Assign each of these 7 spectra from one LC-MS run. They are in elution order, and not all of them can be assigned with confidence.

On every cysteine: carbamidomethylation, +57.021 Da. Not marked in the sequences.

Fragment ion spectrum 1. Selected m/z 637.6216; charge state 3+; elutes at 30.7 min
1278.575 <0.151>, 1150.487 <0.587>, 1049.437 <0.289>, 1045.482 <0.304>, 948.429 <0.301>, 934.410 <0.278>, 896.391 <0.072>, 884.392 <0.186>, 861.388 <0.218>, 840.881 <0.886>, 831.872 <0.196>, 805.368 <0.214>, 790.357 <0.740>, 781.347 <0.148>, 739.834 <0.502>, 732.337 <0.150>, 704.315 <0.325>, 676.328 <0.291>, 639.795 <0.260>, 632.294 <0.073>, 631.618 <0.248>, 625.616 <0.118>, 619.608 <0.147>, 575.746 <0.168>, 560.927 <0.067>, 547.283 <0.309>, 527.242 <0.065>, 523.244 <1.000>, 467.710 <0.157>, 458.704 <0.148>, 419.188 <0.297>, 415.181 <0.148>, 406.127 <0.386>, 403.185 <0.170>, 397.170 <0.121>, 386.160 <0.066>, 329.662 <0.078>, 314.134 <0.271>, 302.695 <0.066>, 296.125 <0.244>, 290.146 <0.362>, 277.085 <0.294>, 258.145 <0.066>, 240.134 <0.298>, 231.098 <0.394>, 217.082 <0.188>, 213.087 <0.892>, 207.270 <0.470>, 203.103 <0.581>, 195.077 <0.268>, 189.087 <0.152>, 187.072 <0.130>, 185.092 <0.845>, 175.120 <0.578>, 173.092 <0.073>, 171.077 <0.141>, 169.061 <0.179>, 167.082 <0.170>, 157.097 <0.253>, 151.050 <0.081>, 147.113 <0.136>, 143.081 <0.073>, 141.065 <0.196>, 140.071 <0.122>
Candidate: (+42.01)-TSTTAEKTDEEEKEDR [almost certain]
Bonds covered: 15 of 15 | Protein match: ATP-dependent RNA helicase DDX19A (DDX19A, Q9NUU7) | Location: 40-55
Peaks accounted for: {"internal ST-H2O": 171.08, "internal TA": 173.09, "y1": 175.12, "internal ST": 189.09, "a2": 203.10, "b2-H2O": 213.09, "internal TD": 217.08, "b2": 231.10, "internal EK-H2O": 240.13, "internal EK": 258.15, "y2": 290.15, "b3-H2O": 314.13, "y5-H2O 2+": 329.66, "y6 2+": 403.19, "b4-H2O": 415.18, "y3": 419.19, "y7-H2O 2+": 458.70, "y7 2+": 467.71, "y13 3+": 527.24, "y4": 547.28, "y14 3+": 560.93, "y9 2+": 575.75, "precursor-H2O 3+": 631.62, "y10 2+": 639.80, "y5": 676.33, "y11 2+": 704.32, "y12 2+": 739.83, "y13-H2O 2+": 781.35, "y13 2+": 790.36, "y6": 805.37, "y14-H2O 2+": 831.87, "y14 2+": 840.88, "y15 2+": 884.39, "y7": 934.41, "y8": 1049.44, "y9": 1150.49, "y10": 1278.58}

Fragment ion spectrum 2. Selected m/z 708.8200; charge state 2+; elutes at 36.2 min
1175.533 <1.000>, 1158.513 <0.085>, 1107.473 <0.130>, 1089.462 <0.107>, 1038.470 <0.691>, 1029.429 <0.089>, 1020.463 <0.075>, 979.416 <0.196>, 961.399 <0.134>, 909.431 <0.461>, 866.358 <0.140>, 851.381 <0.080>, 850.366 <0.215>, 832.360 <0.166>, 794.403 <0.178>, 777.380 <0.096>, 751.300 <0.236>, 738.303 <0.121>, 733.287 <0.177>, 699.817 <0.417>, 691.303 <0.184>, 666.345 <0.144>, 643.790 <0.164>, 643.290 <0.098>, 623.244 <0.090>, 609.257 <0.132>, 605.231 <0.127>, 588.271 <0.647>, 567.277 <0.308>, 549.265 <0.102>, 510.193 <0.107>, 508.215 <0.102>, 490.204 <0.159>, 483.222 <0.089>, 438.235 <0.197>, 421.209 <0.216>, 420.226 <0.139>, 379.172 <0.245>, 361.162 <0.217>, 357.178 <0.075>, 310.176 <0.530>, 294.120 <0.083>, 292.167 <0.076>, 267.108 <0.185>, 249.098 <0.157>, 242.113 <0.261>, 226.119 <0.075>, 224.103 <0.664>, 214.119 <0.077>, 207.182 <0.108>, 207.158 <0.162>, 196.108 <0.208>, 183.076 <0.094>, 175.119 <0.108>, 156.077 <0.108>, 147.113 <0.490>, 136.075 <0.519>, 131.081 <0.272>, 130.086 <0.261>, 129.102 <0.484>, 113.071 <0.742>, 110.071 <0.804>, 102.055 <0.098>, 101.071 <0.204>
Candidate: (+42.01)-AQHEDQVEQYK [almost certain]
Bonds covered: 9 of 10 | Protein match: Prelamin-A/C (LMNA, P02545) | Location: 250-260
Peaks accounted for: {"imm. Q": 101.07, "imm. E": 102.06, "imm. H": 110.07, "y1-H2O": 129.10, "y1-NH3": 130.09, "imm. Y": 136.08, "y1": 147.11, "a2": 214.12, "b2-H2O": 224.10, "b2": 242.11, "internal HE-H2O": 249.10, "internal HE": 267.11, "y2-H2O": 292.17, "y2": 310.18, "internal QVE": 357.18, "b3-H2O": 361.16, "b3": 379.17, "y3-H2O": 420.23, "y3-NH3": 421.21, "y3": 438.24, "b8 2+": 490.20, "b4": 508.22, "internal QHED": 510.19, "y4-H2O": 549.27, "y4": 567.28, "y9 2+": 588.27, "b5-H2O": 605.23, "b5": 623.24, "y10-H2O 2+": 643.29, "y10-NH3 2+": 643.79, "y5": 666.35, "precursor-H2O 2+": 699.82, "b6-H2O": 733.29, "b6": 751.30, "y6-NH3": 777.38, "y6": 794.40, "b7-H2O": 832.36, "b7": 850.37, "y7": 909.43, "b8-H2O": 961.40, "b8": 979.42, "y8-H2O": 1020.46, "y8": 1038.47, "b9-H2O": 1089.46, "b9": 1107.47, "y9-NH3": 1158.51, "y9": 1175.53}

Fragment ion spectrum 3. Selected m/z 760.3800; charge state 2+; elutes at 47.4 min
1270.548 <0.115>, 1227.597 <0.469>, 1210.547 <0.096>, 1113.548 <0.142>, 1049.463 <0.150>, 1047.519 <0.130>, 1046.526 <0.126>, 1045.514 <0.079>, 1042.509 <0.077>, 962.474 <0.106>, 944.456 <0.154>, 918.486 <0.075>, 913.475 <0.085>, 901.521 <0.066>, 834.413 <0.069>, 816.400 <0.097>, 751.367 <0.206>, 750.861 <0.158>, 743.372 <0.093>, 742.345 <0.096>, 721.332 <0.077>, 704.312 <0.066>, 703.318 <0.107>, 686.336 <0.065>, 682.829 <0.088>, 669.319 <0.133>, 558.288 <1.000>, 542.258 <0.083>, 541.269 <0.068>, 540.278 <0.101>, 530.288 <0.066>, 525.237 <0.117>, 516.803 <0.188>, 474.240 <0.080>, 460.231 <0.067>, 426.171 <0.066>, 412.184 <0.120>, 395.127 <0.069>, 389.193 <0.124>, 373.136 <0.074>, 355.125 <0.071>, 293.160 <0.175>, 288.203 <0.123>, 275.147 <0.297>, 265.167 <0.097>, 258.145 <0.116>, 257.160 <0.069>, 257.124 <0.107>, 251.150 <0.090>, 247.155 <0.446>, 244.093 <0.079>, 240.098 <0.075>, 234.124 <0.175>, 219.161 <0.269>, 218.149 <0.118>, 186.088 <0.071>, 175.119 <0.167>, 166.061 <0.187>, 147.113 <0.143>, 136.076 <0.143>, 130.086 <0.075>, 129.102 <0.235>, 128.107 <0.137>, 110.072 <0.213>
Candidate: (+42.01)-IHNAENIQPGEQK [almost certain]
Bonds covered: 9 of 12 | Protein match: Eukaryotic translation initiation factor 4 gamma 1 (EIF4G1, Q04637) | Location: 581-593
Peaks accounted for: {"imm. H": 110.07, "a1": 128.11, "y1-H2O": 129.10, "y1-NH3": 130.09, "y1": 147.11, "internal NA": 186.09, "internal EN": 244.09, "y2-H2O": 257.16, "y2-NH3": 258.15, "a2": 265.17, "b2-H2O": 275.15, "b2": 293.16, "b3-H2O": 389.19, "internal QPGE": 412.18, "b4-H2O": 460.23, "y5-H2O": 540.28, "y5-NH3": 541.27, "y5": 558.29, "y6-NH3": 669.32, "y12 2+": 682.83, "y6": 686.34, "b6-H2O": 703.32, "b6-NH3": 704.31, "b6": 721.33, "precursor-H2O 2+": 751.37, "b7-H2O": 816.40, "b7": 834.41, "y8": 913.48, "b8-H2O": 944.46, "b8": 962.47, "y9": 1042.51, "y10": 1113.55, "y11-NH3": 1210.55, "y11": 1227.60}

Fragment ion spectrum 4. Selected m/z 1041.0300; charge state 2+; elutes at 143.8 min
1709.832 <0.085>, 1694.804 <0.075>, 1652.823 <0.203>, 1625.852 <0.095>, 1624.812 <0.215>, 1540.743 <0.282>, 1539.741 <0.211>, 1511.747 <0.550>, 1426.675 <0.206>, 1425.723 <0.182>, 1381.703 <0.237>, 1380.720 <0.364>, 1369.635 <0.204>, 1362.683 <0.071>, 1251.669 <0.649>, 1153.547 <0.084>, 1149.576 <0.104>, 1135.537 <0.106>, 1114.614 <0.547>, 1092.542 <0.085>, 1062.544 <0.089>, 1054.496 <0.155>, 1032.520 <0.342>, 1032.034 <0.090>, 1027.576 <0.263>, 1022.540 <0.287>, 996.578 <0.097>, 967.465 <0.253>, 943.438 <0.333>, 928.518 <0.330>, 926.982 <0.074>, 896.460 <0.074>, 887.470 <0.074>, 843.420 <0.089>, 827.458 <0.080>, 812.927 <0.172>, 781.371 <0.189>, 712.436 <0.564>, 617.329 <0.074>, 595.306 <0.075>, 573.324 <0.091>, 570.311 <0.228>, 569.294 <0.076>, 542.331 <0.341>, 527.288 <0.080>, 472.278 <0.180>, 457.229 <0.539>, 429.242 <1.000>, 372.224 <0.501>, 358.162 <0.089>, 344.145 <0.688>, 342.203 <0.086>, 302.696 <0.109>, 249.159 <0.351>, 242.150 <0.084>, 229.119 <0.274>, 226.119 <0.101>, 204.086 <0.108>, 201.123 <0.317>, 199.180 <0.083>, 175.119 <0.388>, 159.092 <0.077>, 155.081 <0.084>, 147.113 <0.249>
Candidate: VEDIIMEHSVTDGLLGPGAK [almost certain]
Bonds covered: 16 of 19 | Protein match: Tetraspanin-15 (TSPAN15, O95858) | Location: 259-278
Peaks accounted for: {"y1": 147.11, "internal GP": 155.08, "a2": 201.12, "internal PGA": 226.12, "b2": 229.12, "internal DII": 342.20, "b3": 344.15, "internal EDI": 358.16, "y4": 372.22, "y5": 429.24, "b4": 457.23, "y6": 542.33, "b5": 570.31, "y13-H2O 2+": 617.33, "y8": 712.44, "y16 2+": 812.93, "y9": 827.46, "y18 2+": 926.98, "y10": 928.52, "b8": 967.47, "y11": 1027.58, "precursor-H2O 2+": 1032.03, "precursor-NH3 2+": 1032.52, "b9": 1054.50, "y12": 1114.61, "b10-H2O": 1135.54, "b10": 1153.55, "y13": 1251.67, "y14-H2O": 1362.68, "b12": 1369.64, "y14": 1380.72, "b13": 1426.68, "y15": 1511.75, "b14": 1539.74, "b14 isotope": 1540.74, "y16": 1624.81, "b15": 1652.82, "b16": 1709.83}

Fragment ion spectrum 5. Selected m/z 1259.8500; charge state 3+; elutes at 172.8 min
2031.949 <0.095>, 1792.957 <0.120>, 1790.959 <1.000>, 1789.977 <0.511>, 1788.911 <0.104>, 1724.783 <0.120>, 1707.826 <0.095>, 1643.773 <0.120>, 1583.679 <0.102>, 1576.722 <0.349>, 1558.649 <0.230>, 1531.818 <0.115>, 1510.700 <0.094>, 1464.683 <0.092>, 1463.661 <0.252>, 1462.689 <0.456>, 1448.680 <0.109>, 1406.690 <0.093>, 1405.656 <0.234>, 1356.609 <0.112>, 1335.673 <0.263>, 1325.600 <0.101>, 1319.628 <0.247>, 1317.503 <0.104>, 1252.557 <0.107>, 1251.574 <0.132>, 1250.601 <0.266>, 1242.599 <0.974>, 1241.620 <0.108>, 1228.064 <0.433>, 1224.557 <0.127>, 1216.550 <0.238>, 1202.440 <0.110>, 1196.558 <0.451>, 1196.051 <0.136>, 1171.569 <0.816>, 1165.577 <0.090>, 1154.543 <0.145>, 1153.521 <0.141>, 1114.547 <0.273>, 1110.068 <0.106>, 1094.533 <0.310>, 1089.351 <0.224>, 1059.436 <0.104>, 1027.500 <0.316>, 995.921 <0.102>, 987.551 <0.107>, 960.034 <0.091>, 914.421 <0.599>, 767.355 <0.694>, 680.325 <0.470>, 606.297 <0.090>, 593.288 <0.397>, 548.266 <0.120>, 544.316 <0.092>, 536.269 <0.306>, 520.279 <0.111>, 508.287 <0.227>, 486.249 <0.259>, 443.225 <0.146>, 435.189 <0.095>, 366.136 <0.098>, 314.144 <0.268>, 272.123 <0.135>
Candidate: NQAADDDDEDLNDTNYDEFNGYAGSLFSSGPYEK isolated at M+1 [more likely than not] or NQAADDDDEDLNDTN(+0.98)YDEFNGYAGSLFSSGPYEK [less likely]
Peaks accounted for, taking the likeliest candidate: {"b3": 314.14, "y4": 536.27, "y5": 593.29, "y6": 680.33, "y7": 767.36, "y8": 914.42, "y9": 1027.50, "b10": 1089.35, "y10": 1114.55, "y11-NH3": 1154.54, "y11": 1171.57, "b11": 1202.44, "y12": 1242.60, "y13": 1405.66, "y14": 1462.69, "y15": 1576.72}

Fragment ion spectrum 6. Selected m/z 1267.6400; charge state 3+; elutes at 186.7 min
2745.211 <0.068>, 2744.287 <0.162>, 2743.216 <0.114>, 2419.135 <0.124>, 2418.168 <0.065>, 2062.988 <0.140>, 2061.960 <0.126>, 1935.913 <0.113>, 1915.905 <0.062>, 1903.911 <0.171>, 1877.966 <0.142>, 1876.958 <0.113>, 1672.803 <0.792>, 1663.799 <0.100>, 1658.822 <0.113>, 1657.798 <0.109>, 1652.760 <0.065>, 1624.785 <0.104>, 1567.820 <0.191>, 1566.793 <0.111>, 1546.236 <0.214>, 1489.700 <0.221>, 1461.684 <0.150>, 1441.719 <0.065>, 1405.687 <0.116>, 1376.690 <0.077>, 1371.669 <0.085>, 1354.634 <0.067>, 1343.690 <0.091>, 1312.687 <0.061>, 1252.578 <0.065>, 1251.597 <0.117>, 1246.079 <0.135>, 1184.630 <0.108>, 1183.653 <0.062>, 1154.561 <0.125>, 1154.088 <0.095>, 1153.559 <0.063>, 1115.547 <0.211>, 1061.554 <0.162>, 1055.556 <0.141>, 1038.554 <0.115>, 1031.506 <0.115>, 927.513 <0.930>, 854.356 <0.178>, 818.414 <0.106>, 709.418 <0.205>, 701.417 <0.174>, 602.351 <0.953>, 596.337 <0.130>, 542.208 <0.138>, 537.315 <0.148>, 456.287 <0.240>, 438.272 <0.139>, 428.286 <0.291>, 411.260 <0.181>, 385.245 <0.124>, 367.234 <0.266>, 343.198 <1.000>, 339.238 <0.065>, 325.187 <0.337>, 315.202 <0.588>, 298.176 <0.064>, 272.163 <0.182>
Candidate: ASAILPGVLGSETLSNEVFQESEEEKQPEVPSSLAK isolated at M+1 [highly likely]
Bonds covered: 14 of 35 | Protein match: Protein Niban 1 (NIBAN1, Q9BZQ8) | Location: 601-636
Peaks accounted for: {"a4": 315.20, "b4-H2O": 325.19, "b4": 343.20, "a5": 428.29, "b5-H2O": 438.27, "b5": 456.29, "y6": 602.35, "y7": 701.42, "b8": 709.42, "y9": 927.51, "y18 2+": 1031.51, "y10-NH3": 1038.55, "y10": 1055.56, "y11": 1183.65, "y22 2+": 1246.08, "y12": 1312.69, "y13": 1441.72, "y27 2+": 1489.70, "y28 2+": 1546.24, "y15": 1657.80, "y31-H2O 2+": 1663.80, "y31 2+": 1672.80, "y18": 2061.96}

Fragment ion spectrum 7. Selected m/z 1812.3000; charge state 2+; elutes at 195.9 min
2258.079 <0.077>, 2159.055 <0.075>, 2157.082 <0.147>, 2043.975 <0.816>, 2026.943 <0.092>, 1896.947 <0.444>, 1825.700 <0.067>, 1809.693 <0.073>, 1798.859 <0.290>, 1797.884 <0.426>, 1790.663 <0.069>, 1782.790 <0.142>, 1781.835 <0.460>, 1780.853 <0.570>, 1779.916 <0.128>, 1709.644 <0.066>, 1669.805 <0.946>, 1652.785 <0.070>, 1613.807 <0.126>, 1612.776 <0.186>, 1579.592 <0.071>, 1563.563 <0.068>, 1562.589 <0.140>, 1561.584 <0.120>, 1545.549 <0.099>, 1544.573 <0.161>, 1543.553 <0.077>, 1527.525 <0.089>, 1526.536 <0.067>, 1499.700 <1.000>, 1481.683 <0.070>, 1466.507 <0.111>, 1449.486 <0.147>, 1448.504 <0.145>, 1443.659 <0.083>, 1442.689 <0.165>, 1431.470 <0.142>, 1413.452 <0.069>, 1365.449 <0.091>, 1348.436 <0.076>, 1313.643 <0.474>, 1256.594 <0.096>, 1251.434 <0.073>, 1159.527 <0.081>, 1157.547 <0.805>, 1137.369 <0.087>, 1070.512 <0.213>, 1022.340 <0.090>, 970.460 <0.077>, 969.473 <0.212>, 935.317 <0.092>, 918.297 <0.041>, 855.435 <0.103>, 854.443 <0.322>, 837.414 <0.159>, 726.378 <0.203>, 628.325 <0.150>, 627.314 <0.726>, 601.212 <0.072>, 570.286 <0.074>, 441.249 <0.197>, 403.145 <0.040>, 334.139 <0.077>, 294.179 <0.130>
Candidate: TDADSESDNSDNNTIFVQGLGEGVSTDQVGEFFK isolated at M+1 [highly likely]
Bonds covered: 25 of 33 | Protein match: TATA-binding protein-associated factor 2N (TAF15, Q92804) | Location: 222-255
Peaks accounted for: {"y2": 294.18, "internal GEF": 334.14, "b4": 403.15, "y3": 441.25, "y4": 570.29, "b6-H2O": 601.21, "y5": 627.31, "y6": 726.38, "y7-NH3": 837.41, "y7": 854.44, "b9-NH3": 918.30, "b9": 935.32, "y8": 969.47, "b10": 1022.34, "y9": 1070.51, "b11": 1137.37, "y10": 1157.55, "b12": 1251.43, "y11": 1256.59, "y12": 1313.64, "b13-NH3": 1348.44, "b13": 1365.45, "y13": 1442.69, "b14-H2O": 1448.50, "b14-NH3": 1449.49, "b14": 1466.51, "y14-H2O": 1481.68, "y14": 1499.70, "b15-H2O": 1561.58, "b15-NH3": 1562.59, "b15": 1579.59, "y15": 1612.78, "y16-NH3": 1652.79, "y16": 1669.81, "b16-NH3": 1709.64, "y17-NH3": 1780.85, "y17": 1797.88, "b17": 1825.70, "y18": 1896.95, "y19-NH3": 2026.94, "y19": 2043.98, "y20": 2157.08}

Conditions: Species sampled: Homo sapiens. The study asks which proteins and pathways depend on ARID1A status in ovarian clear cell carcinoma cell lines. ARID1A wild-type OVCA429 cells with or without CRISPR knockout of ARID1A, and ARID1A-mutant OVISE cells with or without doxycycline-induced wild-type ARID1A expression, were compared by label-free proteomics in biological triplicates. Conditions of this sample: strain: OVISE; material: cultured cells; genotype: ARID1A mutant with tet-inducible wild-type ARID1A; treatment: vehicle (DMSO); time: 96 h; medium: RPMI 1640 with 10% fetal calf serum. The digest was prepared with trypsin. Which fragmentation method? HCD.